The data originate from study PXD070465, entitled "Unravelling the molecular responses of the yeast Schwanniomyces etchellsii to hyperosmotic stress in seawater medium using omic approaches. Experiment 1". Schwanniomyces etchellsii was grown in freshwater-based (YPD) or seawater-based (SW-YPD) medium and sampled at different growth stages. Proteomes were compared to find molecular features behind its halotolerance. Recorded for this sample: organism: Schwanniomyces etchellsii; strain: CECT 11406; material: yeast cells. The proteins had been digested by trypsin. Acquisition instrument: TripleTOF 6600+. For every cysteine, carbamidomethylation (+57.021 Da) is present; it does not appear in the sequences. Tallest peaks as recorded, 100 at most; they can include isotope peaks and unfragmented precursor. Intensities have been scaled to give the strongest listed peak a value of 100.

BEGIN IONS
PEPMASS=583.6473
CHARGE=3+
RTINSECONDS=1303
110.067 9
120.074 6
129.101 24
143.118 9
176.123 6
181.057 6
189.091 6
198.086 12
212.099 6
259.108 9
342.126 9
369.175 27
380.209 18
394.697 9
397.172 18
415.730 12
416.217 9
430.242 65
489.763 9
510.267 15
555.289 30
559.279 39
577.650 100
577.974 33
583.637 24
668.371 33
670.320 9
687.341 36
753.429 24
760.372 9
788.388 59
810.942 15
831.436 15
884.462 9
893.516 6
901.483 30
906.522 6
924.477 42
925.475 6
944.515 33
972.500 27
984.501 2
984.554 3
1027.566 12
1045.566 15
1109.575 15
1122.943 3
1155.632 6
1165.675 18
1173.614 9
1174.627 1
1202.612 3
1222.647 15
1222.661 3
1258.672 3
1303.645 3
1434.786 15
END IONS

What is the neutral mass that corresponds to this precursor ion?
The m/z less the proton mass (1.00728), all multiplied by 3, is 1747.920 Da.

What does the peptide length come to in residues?
16 residues long.

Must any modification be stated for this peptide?
No, nothing to report.

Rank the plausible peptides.
QDAVLLHALTQEPASR
Certainty: 99%

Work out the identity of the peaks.
mz,ion
430.242,y4
559.279,y5
687.341,y6
788.388,y7
394.697,y7++
901.483,y8
972.500,y9
1109.575,y10
555.289,y10++
1222.647,y11
668.371,y12++
1434.786,y13
753.429,y14++
810.942,y15++
670.320,y6-NH3
884.462,y8-NH3
397.172,b4-NH3
380.209,b7-H2O++
831.436,b8-NH3
415.730,b8-H2O++
416.217,b8-NH3++
944.515,b9-NH3
1045.566,b10-NH3
1173.614,b11-NH3
577.650,prec-H2O+++
577.974,prec-NH3+++
1174.627,b11-NH3 13C

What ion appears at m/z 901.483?
m/z 901.483 is identified as y8, representing the last 8 residues (LTQEPASR), charge 1+.

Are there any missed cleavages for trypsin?
No site was missed.

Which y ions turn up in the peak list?
y4, y5, y6, y7, y8, y9, y10, y11, y12, y13, y14 and y15.

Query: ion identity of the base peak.
The m/z 577.650 peak is prec-H2O+++, meaning the whole peptide after loss of water.